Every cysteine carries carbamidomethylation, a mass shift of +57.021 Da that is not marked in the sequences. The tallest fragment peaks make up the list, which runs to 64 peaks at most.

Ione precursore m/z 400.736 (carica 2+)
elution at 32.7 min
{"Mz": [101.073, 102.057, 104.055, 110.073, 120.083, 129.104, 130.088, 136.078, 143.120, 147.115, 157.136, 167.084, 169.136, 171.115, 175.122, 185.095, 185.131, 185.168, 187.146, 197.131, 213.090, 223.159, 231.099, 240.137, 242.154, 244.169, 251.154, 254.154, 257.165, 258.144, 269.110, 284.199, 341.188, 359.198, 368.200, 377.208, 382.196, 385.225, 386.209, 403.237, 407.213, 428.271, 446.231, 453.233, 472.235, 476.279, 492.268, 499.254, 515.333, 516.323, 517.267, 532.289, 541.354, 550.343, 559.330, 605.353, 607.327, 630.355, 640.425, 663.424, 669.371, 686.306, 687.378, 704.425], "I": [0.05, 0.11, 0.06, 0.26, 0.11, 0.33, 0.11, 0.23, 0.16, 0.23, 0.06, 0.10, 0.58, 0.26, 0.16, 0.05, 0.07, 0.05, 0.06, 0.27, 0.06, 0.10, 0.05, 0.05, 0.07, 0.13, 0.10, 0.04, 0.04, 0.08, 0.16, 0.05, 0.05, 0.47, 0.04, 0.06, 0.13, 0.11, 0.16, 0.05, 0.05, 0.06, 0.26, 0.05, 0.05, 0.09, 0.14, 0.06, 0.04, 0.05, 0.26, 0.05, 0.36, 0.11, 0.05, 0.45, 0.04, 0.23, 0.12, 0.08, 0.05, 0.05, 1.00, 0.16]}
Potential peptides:
- IGLASPDK: 99%
Molecular formula: C35H61N9O12 | Monoisotopic mass: 799.4440 Da | Share of listed intensity explained: 39% | Bond coverage: 6 of 7 | Observed mass: 799.457 Da
Fragment ions:
- y1-H2O, 129.104
- y1-NH3, 130.088
- a2, 143.120
- y1, 147.115
- b2, 171.115
- internal-GLA, 242.154
- b3, 284.199
- y3-H2O, 341.188
- y3, 359.198
- y4, 446.231
- y5-H2O, 499.254
- y5, 517.267
- y6, 630.355
- y7-H2O, 669.371
- y7, 687.378

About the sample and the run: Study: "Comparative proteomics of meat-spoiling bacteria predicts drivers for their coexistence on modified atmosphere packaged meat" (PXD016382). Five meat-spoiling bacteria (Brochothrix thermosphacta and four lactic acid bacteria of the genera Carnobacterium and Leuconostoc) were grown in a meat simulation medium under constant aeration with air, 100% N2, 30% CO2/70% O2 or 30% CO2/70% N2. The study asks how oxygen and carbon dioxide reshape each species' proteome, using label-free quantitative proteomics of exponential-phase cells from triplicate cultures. Conditions of this sample: material: bacterial cells; medium: meat simulation medium; time: exponential growth phase. Enzyme: trypsin. MS2 spectra: HCD, acquired on Q Exactive HF-X.